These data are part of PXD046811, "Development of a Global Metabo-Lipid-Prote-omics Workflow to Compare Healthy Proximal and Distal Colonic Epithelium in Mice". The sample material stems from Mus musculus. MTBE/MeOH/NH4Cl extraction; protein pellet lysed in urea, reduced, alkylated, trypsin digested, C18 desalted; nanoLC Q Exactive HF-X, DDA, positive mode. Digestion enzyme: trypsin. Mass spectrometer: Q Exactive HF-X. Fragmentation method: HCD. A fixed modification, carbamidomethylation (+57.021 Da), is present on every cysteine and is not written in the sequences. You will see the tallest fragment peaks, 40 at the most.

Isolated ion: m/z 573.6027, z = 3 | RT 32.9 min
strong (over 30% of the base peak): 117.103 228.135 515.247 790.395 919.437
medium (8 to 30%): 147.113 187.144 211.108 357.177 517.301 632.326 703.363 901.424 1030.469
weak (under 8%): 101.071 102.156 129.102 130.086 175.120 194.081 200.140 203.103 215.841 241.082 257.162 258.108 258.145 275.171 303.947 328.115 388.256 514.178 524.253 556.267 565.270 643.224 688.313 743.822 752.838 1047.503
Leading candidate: TLEDEEEQERERR
Posterior probability: 90%
PTMs: none; Molecular formula: C67H111N23O30; Calculated mass: 1717.7867 Da; Precursor error: -0.3 ppm; Taxon: Mus musculus
Ions assigned: {"imm Q": 101.071, "y1": 175.120, "a2": 187.144, "y10^2+": 688.313, "y11-18^2+": 743.822, "y11^2+": 752.838}
Likely co-fragmented peptide: VQESADELQK, charge 2, m/z 573.79; its peaks: y1 147.113, b2 228.135, y2 275.171, b3 357.177, y3 388.256, b5 515.247, y4 517.301, y5 632.326, y6 703.363, y7 790.395, y8 919.437